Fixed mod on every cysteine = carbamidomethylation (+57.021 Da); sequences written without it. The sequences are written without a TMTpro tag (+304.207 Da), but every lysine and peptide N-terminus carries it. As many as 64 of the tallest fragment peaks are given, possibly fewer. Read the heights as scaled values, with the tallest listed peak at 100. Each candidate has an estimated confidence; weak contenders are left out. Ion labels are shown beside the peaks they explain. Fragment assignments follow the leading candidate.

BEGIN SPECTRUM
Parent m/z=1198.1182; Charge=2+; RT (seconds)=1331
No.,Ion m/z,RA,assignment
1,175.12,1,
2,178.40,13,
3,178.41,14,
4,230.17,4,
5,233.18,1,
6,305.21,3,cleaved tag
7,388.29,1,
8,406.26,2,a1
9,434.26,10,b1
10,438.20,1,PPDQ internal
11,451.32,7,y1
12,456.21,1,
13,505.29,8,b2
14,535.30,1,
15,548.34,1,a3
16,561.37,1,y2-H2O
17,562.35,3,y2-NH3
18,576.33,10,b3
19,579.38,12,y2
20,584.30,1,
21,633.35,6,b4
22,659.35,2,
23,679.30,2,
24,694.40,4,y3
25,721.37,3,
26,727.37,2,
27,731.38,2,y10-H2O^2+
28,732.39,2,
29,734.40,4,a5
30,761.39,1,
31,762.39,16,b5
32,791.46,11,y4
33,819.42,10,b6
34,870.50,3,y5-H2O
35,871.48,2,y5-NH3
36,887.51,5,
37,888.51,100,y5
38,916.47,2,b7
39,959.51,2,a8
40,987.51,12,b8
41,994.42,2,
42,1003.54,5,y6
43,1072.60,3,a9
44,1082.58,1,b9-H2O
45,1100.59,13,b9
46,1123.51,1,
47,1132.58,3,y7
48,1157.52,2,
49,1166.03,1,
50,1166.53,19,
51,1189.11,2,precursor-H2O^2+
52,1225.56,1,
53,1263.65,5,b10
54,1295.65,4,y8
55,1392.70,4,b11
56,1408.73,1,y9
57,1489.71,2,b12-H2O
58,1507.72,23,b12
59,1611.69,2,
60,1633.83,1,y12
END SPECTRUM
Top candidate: EAAGEGPALYEDPPDQK
Est. probability: 99%
PTMs: only the fixed ones
Precursor error: +0.8 ppm
Matched intensity: 78%
Protein match: DNA repair nuclease/redox regulator APEX1 (APEX1, P27695)
Position in protein: 36-52
Measured neutral mass: 2394.222 Da

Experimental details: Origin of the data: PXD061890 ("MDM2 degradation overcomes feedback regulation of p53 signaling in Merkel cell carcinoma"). Sample from Homo sapiens. The protease used was trypsin. The instrument in this experiment was Orbitrap Fusion Lumos; ions were fragmented by HCD.